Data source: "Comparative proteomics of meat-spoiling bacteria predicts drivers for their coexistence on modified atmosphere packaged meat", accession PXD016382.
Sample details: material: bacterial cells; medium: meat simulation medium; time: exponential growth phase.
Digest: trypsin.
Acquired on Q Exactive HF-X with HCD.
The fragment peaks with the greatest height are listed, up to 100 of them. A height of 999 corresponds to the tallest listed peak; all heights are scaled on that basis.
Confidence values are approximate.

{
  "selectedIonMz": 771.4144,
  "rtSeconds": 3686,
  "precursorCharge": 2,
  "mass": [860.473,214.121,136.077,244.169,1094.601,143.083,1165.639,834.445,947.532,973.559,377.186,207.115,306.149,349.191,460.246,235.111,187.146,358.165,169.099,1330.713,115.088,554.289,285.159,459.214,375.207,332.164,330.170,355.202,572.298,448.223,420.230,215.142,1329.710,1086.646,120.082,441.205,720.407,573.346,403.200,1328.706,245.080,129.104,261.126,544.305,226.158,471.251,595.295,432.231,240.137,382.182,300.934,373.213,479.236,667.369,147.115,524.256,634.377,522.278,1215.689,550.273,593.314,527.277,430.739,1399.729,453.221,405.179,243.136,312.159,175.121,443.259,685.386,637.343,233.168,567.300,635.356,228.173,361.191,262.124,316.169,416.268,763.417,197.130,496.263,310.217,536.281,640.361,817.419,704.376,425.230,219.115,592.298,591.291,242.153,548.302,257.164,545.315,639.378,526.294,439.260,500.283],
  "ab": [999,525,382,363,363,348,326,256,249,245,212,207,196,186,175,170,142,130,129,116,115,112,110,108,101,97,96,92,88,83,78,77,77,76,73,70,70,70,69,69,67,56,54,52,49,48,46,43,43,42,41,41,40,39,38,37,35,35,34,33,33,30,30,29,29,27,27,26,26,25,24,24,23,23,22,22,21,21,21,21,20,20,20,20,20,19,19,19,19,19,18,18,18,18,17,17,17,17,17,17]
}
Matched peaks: a2 at 115.088; F immonium at 120.082; y1-H2O at 129.104; Y immonium at 136.077; b2 at 143.083; y1 at 147.115; internal AY-CO at 207.115; b3 at 214.121; internal AF at 219.115; y2-H2O at 226.158; internal AY at 235.111; y2 at 244.169; internal NF at 262.124; internal AAY at 306.149; internal ISE-H2O at 312.159; internal ISE at 330.170; a4 at 349.191; y3-H2O at 355.202; y3 at 373.213; internal FLN at 375.207; b4 at 377.186; internal YAF at 382.182; a5 at 420.230; b5 at 448.223; internal AYAF at 453.221; y4 at 460.246; internal FLNF at 522.278; a6 at 567.300; b6 at 595.295; y6 at 720.407; y7-NH3 at 817.419; y7 at 834.445; y8 at 947.532; y9 at 1094.601; y10 at 1165.639; y11 at 1328.706; y11 iso1 at 1329.710; y11 iso2 at 1330.713
Top candidate: AAAYAFLNFISEPK
Confidence in the match: 99%
Modified residues: none
Intensity explained: 58%
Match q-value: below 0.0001